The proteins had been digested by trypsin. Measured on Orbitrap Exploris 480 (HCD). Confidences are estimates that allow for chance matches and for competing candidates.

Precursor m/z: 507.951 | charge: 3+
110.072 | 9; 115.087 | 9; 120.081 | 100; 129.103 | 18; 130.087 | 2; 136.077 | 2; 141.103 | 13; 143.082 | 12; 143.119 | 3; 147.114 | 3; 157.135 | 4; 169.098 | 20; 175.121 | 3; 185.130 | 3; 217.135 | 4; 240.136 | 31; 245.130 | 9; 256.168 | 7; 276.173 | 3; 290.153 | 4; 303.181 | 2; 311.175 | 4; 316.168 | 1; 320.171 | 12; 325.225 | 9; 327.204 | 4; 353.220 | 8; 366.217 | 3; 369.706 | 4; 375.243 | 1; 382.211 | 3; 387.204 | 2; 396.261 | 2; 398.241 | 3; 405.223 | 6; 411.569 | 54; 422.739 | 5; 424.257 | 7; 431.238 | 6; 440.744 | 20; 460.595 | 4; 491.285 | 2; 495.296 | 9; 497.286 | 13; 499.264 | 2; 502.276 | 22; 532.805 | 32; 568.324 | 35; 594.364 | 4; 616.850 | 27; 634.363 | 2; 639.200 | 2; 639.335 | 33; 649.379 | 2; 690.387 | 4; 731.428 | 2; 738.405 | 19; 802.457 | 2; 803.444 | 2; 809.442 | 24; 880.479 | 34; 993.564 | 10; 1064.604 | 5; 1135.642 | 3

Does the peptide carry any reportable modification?
Nope.

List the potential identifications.
AAFPAAIAAVHAQAGR
Confidence in the match: 0.99

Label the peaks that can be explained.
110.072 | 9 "imm. H"; 115.087 | 9 "a2"; 120.081 | 100 "imm. F"; 129.103 | 18 "n/a"; 130.087 | 2 "n/a"; 136.077 | 2 "n/a"; 141.103 | 13 "int. PA-CO"; 143.082 | 12 "b2"; 143.119 | 3 "n/a"; 147.114 | 3 "n/a"; 157.135 | 4 "int. AI-CO"; 169.098 | 20 "int. PA"; 175.121 | 3 "y1"; 185.130 | 3 "int. AI"; 217.135 | 4 "int. FP-CO"; 240.136 | 31 "int. PAA"; 245.130 | 9 "int. FP"; 256.168 | 7 "int. AAI"; 276.173 | 3 "n/a"; 290.153 | 4 "b3"; 303.181 | 2 "y3"; 311.175 | 4 "n/a"; 316.168 | 1 "int. AFP"; 320.171 | 12 "y6^2+"; 325.225 | 9 "n/a"; 327.204 | 4 "int. AAIA"; 353.220 | 8 "int. PAAI"; 366.217 | 3 "n/a"; 369.706 | 4 "y7^2+"; 375.243 | 1 "n/a"; 382.211 | 3 "n/a"; 387.204 | 2 "b4"; 396.261 | 2 "n/a"; 398.241 | 3 "n/a"; 405.223 | 6 "y8^2+"; 411.569 | 54 "y13^3+"; 422.739 | 5 "n/a"; 424.257 | 7 "int. PAAIA"; 431.238 | 6 "y4"; 440.744 | 20 "y9^2+"; 460.595 | 4 "y14^3+"; 491.285 | 2 "n/a"; 495.296 | 9 "int. PAAIAA"; 497.286 | 13 "y10^2+"; 499.264 | 2 "n/a"; 502.276 | 22 "y5"; 532.805 | 32 "y11^2+"; 568.324 | 35 "y12^2+"; 594.364 | 4 "n/a"; 616.850 | 27 "y13^2+"; 634.363 | 2 "n/a"; 639.200 | 2 "n/a"; 639.335 | 33 "y6"; 649.379 | 2 "n/a"; 690.387 | 4 "y14^2+"; 731.428 | 2 "n/a"; 738.405 | 19 "y7"; 802.457 | 2 "n/a"; 803.444 | 2 "n/a"; 809.442 | 24 "y8"; 880.479 | 34 "y9"; 993.564 | 10 "y10"; 1064.604 | 5 "y11"; 1135.642 | 3 "y12"